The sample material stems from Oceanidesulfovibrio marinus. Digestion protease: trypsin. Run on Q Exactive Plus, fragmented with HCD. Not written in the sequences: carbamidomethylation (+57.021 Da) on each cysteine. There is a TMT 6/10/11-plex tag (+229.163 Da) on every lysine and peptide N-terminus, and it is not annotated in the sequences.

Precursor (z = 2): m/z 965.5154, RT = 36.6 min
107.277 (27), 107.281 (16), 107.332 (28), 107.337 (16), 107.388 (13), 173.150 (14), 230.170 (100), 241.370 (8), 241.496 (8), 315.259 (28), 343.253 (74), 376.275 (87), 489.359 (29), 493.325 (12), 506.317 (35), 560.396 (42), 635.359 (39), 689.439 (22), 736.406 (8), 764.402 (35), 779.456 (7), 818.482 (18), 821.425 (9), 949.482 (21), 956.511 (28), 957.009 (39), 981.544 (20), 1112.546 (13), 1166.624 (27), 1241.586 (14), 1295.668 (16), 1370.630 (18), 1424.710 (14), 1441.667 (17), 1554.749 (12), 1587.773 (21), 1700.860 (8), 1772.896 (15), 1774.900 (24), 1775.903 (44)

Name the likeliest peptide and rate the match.
LYEEGQYEEALK
Certainty: high, 99%

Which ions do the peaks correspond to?
  230.170 intact tag
  315.259 a1
  343.253 b1
  376.275 y1
  489.359 y2
  506.317 b2
  560.396 y3
  635.359 b3
  689.439 y4
  736.406 a4
  764.402 b4
  818.482 y5
  821.425 b5
  949.482 b6
  956.511 prec-H2O^2
  957.009 prec-H2O^2 isotope
  981.544 y6
  1112.546 b7
  1166.624 y8
  1241.586 b8
  1295.668 y9
  1370.630 b9
  1424.710 y10
  1441.667 b10
  1554.749 b11
  1587.773 y11